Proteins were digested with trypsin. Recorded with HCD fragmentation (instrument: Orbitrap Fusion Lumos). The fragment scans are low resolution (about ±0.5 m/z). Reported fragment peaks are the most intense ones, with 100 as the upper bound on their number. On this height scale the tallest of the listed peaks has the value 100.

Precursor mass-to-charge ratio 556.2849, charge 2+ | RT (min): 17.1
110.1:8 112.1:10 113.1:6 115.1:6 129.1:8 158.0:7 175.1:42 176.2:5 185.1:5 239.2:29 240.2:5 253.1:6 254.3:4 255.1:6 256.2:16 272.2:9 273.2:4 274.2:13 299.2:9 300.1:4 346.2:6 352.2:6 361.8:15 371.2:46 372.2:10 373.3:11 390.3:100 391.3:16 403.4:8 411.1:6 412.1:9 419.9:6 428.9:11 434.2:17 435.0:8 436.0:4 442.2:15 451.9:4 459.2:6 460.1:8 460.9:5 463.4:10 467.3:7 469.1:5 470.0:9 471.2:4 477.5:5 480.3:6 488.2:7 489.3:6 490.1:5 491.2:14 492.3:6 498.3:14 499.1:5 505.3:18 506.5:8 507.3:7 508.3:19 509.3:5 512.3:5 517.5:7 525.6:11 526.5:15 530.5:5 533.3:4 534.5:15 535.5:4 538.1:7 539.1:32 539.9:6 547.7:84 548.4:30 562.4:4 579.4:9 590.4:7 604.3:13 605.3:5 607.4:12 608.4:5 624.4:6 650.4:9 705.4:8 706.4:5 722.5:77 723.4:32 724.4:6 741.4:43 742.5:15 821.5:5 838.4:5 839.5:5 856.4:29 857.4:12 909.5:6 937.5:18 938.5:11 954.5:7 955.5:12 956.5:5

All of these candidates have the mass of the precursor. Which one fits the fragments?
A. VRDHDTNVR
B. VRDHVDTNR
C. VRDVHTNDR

B: VRDHVDTNR. Ion types: b and y; matched: 17 for A, 19 for B and 14 for C.

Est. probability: 99%
Explained peaks:
110.1,imm(H)
175.1,y1
239.2,b2-NH3
256.2,b2
272.2,y2-NH3
371.2,b3
373.3,y3-NH3
390.3,y3
391.3,y3 iso1
428.9,y7^2
491.2,b4-NH3
492.3,b4-NH3 iso1
505.3,y4
506.5,y4 iso1
508.3,b4
509.3,b4 iso1
547.7,precursor-H2O^2
579.4,a5
590.4,b5-NH3
604.3,y5
605.3,y5 iso1
607.4,b5
608.4,b5 iso1
705.4,b6-NH3
706.4,b6-NH3 iso1
722.5,b6
723.4,b6 iso1
741.4,y6
742.5,y6 iso1
838.4,y7-H2O
839.5,y7-NH3
856.4,y7
857.4,y7 iso1
909.5,a8
937.5,b8
938.5,b8 iso1